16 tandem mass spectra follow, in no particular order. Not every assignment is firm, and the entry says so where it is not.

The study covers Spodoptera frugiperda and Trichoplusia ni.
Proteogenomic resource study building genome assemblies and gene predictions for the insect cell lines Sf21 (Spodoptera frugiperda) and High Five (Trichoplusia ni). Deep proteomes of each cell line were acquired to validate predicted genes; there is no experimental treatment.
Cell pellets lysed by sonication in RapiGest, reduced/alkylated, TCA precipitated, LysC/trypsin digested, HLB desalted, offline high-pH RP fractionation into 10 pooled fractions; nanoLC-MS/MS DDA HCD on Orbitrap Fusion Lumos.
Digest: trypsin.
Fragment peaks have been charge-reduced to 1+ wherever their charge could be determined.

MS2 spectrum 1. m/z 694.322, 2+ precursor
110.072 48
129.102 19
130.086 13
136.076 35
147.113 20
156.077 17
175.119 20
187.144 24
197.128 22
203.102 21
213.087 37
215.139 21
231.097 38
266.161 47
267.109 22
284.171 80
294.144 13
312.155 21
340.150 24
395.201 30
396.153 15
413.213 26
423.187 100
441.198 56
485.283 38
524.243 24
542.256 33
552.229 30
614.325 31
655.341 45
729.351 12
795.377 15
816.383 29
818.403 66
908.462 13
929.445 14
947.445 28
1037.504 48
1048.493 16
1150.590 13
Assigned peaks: [(423.187, "b4-H2O"), (284.171, "y2"), (818.403, "y6"), (441.198, "b4"), (110.072, "H immonium"), (266.161, "y2-H2O"), (655.341, "y5"), (231.097, "internal-TE"), (213.087, "internal-TE-H2O"), (136.076, "Y immonium"), (542.256, "y4"), (552.229, "b5-H2O"), (395.201, "y3-H2O"), (947.445, "y7"), (413.213, "y3"), (187.144, "internal-LT-CO"), (340.150, "b3"), (524.243, "y4-H2O"), (267.109, "internal-EH"), (197.128, "internal-LT-H2O"), (215.139, "internal-LT"), (312.155, "a3"), (203.102, "internal-TE-CO"), (147.113, "y1"), (129.102, "y1-H2O"), (1048.493, "y8"), (396.153, "internal-EEH"), (130.086, "y1-NH3")]
Best candidate: ED(-h2o)LTEYLEEHK
Probability: 0.65
Next best: E(-h2o)DLTEYLEEHK [0.20]

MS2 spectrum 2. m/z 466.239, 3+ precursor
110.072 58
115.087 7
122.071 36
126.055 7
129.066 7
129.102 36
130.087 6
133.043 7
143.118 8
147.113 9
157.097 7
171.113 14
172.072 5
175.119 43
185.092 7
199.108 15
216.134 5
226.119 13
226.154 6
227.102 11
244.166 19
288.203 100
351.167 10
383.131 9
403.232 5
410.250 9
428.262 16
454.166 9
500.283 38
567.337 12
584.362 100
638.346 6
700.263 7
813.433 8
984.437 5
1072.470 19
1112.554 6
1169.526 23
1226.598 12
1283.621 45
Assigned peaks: [(584.362, "y5"), (1283.621, "y15"), (175.119, "y1"), (171.113, "b2"), (567.337, "y5-NH3"), (1226.598, "y14"), (410.250, "internal-GPVR"), (143.118, "a2"), (813.433, "y8"), (1112.554, "y12"), (172.072, "internal-GGG")]
Best candidate: IGGGGGNAGGN(deam)GPVRR
Probability: 0.70

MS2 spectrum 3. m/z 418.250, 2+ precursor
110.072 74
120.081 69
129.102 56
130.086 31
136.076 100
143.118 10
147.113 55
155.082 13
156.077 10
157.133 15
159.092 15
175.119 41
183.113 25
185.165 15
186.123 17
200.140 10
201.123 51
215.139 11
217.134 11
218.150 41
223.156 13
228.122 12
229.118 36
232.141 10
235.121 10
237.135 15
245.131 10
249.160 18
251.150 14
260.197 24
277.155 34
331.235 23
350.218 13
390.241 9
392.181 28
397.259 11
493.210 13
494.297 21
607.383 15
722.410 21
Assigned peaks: [(136.076, "Y immonium"), (129.102, "y1-H2O"), (147.113, "y1"), (201.123, "a2"), (229.118, "b2"), (130.086, "y1-NH3"), (392.181, "b3"), (260.197, "y2"), (331.235, "y3"), (722.410, "y6"), (607.383, "y5")]
Best candidate: IDYIAIK
Probability: 0.99
Share of listed intensity explained: 43%

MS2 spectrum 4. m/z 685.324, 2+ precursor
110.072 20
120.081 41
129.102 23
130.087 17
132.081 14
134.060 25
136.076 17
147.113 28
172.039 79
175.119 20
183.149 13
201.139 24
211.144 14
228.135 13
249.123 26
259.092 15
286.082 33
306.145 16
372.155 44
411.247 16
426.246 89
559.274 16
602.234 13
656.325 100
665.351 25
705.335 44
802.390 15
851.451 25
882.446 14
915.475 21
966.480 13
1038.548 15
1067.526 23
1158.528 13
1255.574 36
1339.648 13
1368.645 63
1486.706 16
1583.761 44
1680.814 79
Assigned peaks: [(120.081, "F immonium"), (147.113, "y1"), (665.351, "y5"), (851.451, "y7"), (1067.526, "y9"), (129.102, "y1-H2O"), (130.087, "y1-NH3"), (966.480, "y8")]
Best candidate: WN(deam)TDSVEEFLK with an M+1 precursor
Probability: 0.80

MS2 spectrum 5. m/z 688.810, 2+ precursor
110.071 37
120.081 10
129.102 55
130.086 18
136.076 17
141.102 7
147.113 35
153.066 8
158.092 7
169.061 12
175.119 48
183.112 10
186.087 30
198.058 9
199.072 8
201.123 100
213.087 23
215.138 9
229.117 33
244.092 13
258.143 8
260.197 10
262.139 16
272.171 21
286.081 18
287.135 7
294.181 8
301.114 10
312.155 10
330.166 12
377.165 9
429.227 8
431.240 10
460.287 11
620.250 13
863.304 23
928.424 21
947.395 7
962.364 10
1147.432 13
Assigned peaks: [(201.123, "a2"), (129.102, "y1-H2O"), (147.113, "y1"), (229.117, "b2"), (130.086, "y1-NH3"), (262.139, "y2"), (620.250, "y5"), (377.165, "y3"), (258.143, "a3")]
Best candidate: DIGQVNENEDDK with an M+1 precursor
Probability: 0.65

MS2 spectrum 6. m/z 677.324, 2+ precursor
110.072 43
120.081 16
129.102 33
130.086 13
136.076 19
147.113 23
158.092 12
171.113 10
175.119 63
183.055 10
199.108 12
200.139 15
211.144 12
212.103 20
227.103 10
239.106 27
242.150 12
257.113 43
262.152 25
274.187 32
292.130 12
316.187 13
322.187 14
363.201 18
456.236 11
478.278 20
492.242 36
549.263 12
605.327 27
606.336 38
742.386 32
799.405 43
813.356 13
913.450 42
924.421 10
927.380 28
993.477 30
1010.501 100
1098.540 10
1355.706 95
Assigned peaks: [(1010.501, "y9"), (175.119, "y1"), (799.405, "y7"), (257.113, "b2"), (110.072, "H immonium"), (913.450, "y8"), (492.242, "y4"), (742.386, "y6"), (993.477, "y9-NH3"), (239.106, "b2-H2O"), (605.327, "y5"), (262.152, "y2"), (212.103, "internal-PN"), (363.201, "y3"), (158.092, "y1-NH3")]
Best candidate: (fo)-LDSPNGHIETSR
Probability: 0.90
Share of listed intensity explained: 53%

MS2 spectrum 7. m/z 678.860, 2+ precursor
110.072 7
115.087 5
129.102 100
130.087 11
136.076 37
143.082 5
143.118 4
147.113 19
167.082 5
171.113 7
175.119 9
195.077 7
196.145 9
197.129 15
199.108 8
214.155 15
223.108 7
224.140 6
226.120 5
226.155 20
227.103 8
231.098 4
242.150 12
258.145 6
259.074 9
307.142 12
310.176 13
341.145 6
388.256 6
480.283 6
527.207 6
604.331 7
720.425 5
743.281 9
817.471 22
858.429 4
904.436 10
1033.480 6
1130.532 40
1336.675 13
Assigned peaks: [(129.102, "y1-H2O"), (136.076, "Y immonium"), (147.113, "y1"), (214.155, "a2"), (310.176, "y2"), (242.150, "b2"), (130.087, "y1-NH3"), (480.283, "y4"), (224.140, "b2-H2O"), (858.429, "b7-H2O")]
Best candidate: QLYTEQIAVYK with an M+1 precursor
Probability: 0.60
Next best: QLYTEQ(deam)IAVYK [0.05]; AALSRLC(cam)FQYK [0.05]

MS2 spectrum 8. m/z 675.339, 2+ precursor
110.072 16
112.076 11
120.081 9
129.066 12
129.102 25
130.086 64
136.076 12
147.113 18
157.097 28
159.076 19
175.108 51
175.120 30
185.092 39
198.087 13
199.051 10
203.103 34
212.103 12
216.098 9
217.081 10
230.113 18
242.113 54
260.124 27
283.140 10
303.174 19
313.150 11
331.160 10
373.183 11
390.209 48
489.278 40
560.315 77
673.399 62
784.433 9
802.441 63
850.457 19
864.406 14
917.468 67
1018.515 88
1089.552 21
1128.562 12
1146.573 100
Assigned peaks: [(1146.573, "y12"), (1018.515, "y10"), (560.315, "y6"), (917.468, "y9"), (802.441, "y8"), (673.399, "y7"), (242.113, "b3-H2O"), (175.108, "a2"), (390.209, "y4"), (489.278, "y5"), (185.092, "b2-H2O"), (203.103, "b2"), (175.120, "y1"), (260.124, "b3"), (1089.552, "y11"), (303.174, "y3"), (159.076, "internal-TG"), (230.113, "internal-TGA"), (198.087, "internal-SGA-H2O"), (212.103, "internal-TGA-H2O"), (129.066, "internal-GA"), (1128.562, "y12-H2O"), (313.150, "b4-H2O"), (373.183, "y4-NH3"), (331.160, "b4"), (217.081, "internal-TD"), (784.433, "y8-H2O"), (216.098, "internal-SGA")]
Best candidate: TTGATDELAVSGAR with an M+1 precursor
Probability: 0.99
Share of listed intensity explained: 80%

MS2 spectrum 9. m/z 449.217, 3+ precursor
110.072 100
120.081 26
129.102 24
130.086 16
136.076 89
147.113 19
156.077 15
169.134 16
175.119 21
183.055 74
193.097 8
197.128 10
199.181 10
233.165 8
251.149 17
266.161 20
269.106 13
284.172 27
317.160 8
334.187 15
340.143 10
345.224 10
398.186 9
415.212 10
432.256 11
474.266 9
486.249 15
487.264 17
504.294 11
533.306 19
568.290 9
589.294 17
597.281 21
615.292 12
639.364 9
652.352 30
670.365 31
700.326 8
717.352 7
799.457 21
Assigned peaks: [(110.072, "H immonium"), (136.076, "Y immonium"), (284.172, "y2"), (129.102, "y1-H2O"), (597.281, "y5-H2O"), (266.161, "y2-H2O"), (147.113, "y1"), (130.086, "y1-NH3"), (334.187, "b3-CH4SO"), (486.249, "y4"), (615.292, "y5"), (504.294, "b5-CH4SO"), (415.212, "y3"), (197.128, "b2-CH4SO"), (340.143, "internal-AMH"), (398.186, "b3"), (568.290, "b5")]
Best candidate: M(ox)LHLGYEAMHK
Probability: 0.95
Share of listed intensity explained: 51%

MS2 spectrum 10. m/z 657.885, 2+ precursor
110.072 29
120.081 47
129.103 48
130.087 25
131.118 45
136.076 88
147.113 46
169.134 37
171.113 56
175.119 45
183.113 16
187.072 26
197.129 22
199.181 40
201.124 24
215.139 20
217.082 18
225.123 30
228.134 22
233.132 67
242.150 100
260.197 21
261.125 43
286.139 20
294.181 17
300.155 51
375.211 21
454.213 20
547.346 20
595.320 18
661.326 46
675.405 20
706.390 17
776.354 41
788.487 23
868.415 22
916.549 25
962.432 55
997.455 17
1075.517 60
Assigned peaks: [(171.113, "b2"), (300.155, "b3"), (129.103, "y1-H2O"), (147.113, "y1"), (130.087, "y1-NH3"), (916.549, "y8"), (788.487, "y7"), (260.197, "y2"), (675.405, "y6"), (547.346, "y5"), (286.139, "internal-GEV")]
Best candidate: IGEVQLQSTVLK
Probability: 0.99
Share of listed intensity explained: 25%

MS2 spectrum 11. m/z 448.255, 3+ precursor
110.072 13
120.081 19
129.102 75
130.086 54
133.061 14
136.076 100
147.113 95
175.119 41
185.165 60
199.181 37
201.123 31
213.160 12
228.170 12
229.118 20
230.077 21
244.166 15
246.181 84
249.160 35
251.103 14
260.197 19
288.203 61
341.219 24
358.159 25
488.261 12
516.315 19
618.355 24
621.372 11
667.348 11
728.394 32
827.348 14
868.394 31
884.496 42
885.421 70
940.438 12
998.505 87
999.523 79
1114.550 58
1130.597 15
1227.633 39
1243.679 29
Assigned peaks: [(147.113, "y1"), (246.181, "y2"), (129.102, "y1-H2O"), (185.165, "a2"), (130.086, "y1-NH3"), (1243.679, "y10"), (1130.597, "y9"), (228.170, "y2-H2O"), (213.160, "b2"), (488.261, "internal-LW(diox)R")]
Best candidate: VLW(diox)RPQLGDVK
Probability: 0.35

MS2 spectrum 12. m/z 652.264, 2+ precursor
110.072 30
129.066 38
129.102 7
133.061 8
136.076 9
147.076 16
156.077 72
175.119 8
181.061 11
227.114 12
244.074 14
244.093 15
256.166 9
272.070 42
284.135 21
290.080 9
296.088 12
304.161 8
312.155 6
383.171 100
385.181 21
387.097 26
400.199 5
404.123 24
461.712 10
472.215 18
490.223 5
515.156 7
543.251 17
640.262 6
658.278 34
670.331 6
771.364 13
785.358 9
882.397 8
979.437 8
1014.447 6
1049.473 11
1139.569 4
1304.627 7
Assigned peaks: [(156.077, "y1"), (272.070, "b2-H2O"), (129.066, "internal-GA"), (658.278, "y7"), (110.072, "H immonium"), (387.097, "b3-H2O"), (404.123, "internal-C(cam)DQ"), (284.135, "y3"), (385.181, "y4"), (472.215, "y5"), (543.251, "y6"), (244.093, "internal-DQ"), (771.364, "y8"), (227.114, "y2"), (290.080, "b2"), (882.397, "y9-NH3"), (515.156, "b4-H2O"), (1014.447, "y10"), (640.262, "y7-H2O")]
Best candidate: EC(cam)DQIDASTGAH
Probability: 0.99
Share of listed intensity explained: 61%

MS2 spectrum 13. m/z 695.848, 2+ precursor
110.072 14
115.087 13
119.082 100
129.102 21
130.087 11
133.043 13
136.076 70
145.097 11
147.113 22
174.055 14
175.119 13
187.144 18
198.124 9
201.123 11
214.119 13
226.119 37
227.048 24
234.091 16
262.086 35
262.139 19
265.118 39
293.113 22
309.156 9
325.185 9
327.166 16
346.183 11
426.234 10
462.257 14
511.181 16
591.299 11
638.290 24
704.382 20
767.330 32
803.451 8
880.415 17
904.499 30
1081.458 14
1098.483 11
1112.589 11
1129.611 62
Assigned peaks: [(1129.611, "y10"), (262.086, "b2"), (904.499, "y8"), (147.113, "y1"), (129.102, "y1-H2O"), (704.382, "y6"), (262.139, "y2"), (234.091, "a2"), (327.166, "internal-PQT"), (462.257, "y4"), (133.043, "C(cam) immonium"), (591.299, "y5"), (1112.589, "y10-NH3"), (130.087, "y1-NH3"), (426.234, "internal-PQTV"), (309.156, "internal-PQT-H2O"), (803.451, "y7")]
Best candidate: TC(cam)PQTVLETVDK
Probability: 0.99
Share of listed intensity explained: 38%

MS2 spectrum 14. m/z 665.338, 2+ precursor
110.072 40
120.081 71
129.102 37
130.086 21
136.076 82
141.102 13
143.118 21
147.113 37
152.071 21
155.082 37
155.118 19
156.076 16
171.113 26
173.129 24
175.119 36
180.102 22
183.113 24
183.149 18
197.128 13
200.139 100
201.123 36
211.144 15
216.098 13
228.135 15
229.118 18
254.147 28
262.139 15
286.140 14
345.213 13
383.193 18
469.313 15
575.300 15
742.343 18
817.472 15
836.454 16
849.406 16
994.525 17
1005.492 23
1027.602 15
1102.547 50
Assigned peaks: [(200.139, "a2"), (1102.547, "y10"), (147.113, "y1"), (129.102, "y1-H2O"), (1005.492, "y9"), (130.086, "y1-NH3"), (383.193, "internal-PGVE"), (849.406, "y7"), (262.139, "y2"), (228.135, "b2"), (286.140, "internal-GVE")]
Best candidate: NIPGVEMLN(deam)VDK
Probability: 0.65

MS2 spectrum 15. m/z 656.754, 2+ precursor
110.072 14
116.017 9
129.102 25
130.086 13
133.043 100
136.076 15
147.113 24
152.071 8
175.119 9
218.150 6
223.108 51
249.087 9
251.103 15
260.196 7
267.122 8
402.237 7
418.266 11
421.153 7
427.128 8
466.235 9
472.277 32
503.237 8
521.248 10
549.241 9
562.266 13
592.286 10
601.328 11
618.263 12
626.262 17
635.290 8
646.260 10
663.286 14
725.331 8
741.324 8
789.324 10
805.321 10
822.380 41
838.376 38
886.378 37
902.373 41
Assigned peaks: [(133.043, "C(cam) immonium"), (223.108, "a2"), (902.373, "y7"), (129.102, "y1-H2O"), (147.113, "y1"), (136.076, "Y immonium"), (251.103, "b2"), (130.086, "y1-NH3"), (805.321, "y6"), (421.153, "internal-YC(cam)P"), (218.150, "y2")]
Best candidate: SYC(cam)PYC(cam)TM(diox)AK
Probability: 0.85
Share of listed intensity explained: 44%
Protein's organism: Spodoptera frugiperda

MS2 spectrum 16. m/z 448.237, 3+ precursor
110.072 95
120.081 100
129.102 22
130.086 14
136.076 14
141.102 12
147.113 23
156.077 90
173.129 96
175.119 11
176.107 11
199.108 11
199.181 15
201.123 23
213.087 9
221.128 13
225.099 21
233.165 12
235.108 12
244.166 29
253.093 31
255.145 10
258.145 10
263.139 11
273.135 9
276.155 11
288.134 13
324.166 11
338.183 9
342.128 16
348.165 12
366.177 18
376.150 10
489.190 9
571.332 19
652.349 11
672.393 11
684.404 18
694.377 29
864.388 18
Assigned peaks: [(120.081, "F immonium"), (110.072, "H immonium"), (147.113, "y1"), (129.102, "y1-H2O"), (684.404, "y6"), (342.128, "internal-PED"), (130.086, "y1-NH3"), (141.102, "a2"), (324.166, "internal-SHV"), (338.183, "internal-LSH")]
Best candidate: APEDFVLSHVTK
Probability: 0.55